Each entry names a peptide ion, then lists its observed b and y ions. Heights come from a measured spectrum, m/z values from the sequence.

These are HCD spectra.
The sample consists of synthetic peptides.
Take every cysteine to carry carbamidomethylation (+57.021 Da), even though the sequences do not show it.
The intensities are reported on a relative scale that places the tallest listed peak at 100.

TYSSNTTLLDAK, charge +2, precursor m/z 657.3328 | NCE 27
147.113 4 y1
218.150 17 y2
265.118 53 b2
333.177 13 y3
352.150 12 b3
439.182 1 b4
446.261 11 y4
525.277 3 y10++
553.225 2 b5
559.345 6 y5
606.809 9 y11++
660.393 13 y6
761.440 14 y7
868.405 1 b8
875.483 19 y8
962.515 26 y9
1049.547 100 y10
1096.516 2 b10
1212.611 2 y11

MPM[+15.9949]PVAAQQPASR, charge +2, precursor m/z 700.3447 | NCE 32
175.119 3 y1
229.101 7 b2
262.151 2 y2
376.136 10 b3
430.241 16 y4
512.780 16 y10++
558.299 6 y5
572.257 3 b5
586.298 8 y11++
634.824 15 y12++
643.294 2 b6
686.358 9 y6
757.395 20 y7
828.432 34 y8
927.501 9 y9
1024.553 100 y10
1171.589 7 y11

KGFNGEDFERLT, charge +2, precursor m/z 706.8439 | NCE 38
120.066 8 y1
186.124 26 b2
233.150 6 y2
333.192 52 b3
389.251 46 y3
447.235 6 b4
504.257 3 b5
518.293 22 y4
590.773 18 b10++
665.362 100 y5
748.326 17 b7
780.389 43 y6
895.394 5 b8
909.431 15 y7
966.453 63 y8
1024.437 6 b9
1080.496 46 y9
1227.564 22 y10
1284.585 52 y11

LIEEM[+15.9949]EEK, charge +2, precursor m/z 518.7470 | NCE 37
147.113 17 y1
227.175 40 b2
276.155 29 y2
356.218 2 b3
405.198 23 y3
462.205 2 y7++
552.233 32 y4
681.276 30 y5
810.319 100 y6
923.403 24 y7

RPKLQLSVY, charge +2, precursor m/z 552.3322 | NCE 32
182.081 100 y1
248.174 1 b4++
254.161 45 b2
281.150 52 y2
312.203 10 b5++
368.182 7 y3
368.745 17 b6++
382.256 19 b3
412.261 62 b7++
461.795 58 b8++
481.266 3 y4
495.340 22 b4
623.399 70 b5
736.483 55 b6
823.515 90 b7
850.503 3 y7
922.583 43 b8
947.556 3 y8

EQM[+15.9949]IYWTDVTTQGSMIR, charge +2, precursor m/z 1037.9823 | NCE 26
175.119 12 y1
258.108 12 b2
405.144 41 b3
518.228 29 b4
563.297 35 y5
681.291 18 b5
691.356 29 y6
792.403 35 y7
867.371 18 b6
893.451 65 y8
909.432 12 y15++
973.461 12 y16++
992.519 18 y9
1107.546 41 y10
1208.594 100 y11
1394.673 76 y12
1557.737 41 y13

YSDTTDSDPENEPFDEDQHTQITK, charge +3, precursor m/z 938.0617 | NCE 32
147.113 21 y1
248.160 37 y2
251.103 37 b2
361.245 20 y3
366.130 23 b3
467.177 16 b4
489.303 15 y4
590.351 27 y5
607.786 7 y10++
727.410 25 y6
729.847 45 y12++
851.389 7 y14++
855.468 22 y7
885.311 14 b8
964.437 72 y16++
970.495 11 y8
1021.951 4 y17++
1065.467 6 y18++
1099.538 25 y9
1173.504 7 y20++
1214.565 24 y10
1361.633 10 y11
1458.686 100 y12
1587.729 7 y13
1701.771 6 y14

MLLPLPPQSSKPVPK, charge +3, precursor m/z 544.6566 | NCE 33
147.113 2 y1
244.166 16 y2
245.132 32 b2
358.216 4 b3
440.287 2 y4
484.282 9 y9++
532.809 100 y10++
589.351 3 y11++
637.877 5 y12++
694.419 3 y13++
742.446 2 y7
870.504 1 y8
967.557 6 y9
1064.610 10 y10

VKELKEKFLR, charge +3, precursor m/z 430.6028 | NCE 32
175.119 47 y1
228.171 6 b2
282.187 3 y4++
288.203 16 y2
346.708 2 y5++
357.213 4 b3
410.756 30 y6++
435.271 42 y3
467.298 33 y7++
531.819 47 y8++
563.366 51 y4
595.866 100 y9++
692.409 67 y5
820.504 38 y6
933.588 23 y7
1062.631 12 y8

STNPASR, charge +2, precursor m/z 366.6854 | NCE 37
175.119 56 y1
189.087 9 b2
215.624 20 y4++
262.151 11 y2
333.188 18 y3
430.241 100 y4
544.284 30 y5

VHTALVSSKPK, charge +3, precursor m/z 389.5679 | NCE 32
147.113 8 y1
230.150 1 y4++
237.135 45 b2
244.166 90 y2
273.666 11 y5++
323.200 1 y6++
338.182 18 b3
372.261 13 y3
409.219 48 b4
459.293 19 y4
522.303 56 b5
546.325 100 y5
621.372 4 b6
645.393 16 y6
758.477 3 y7
829.514 1 y8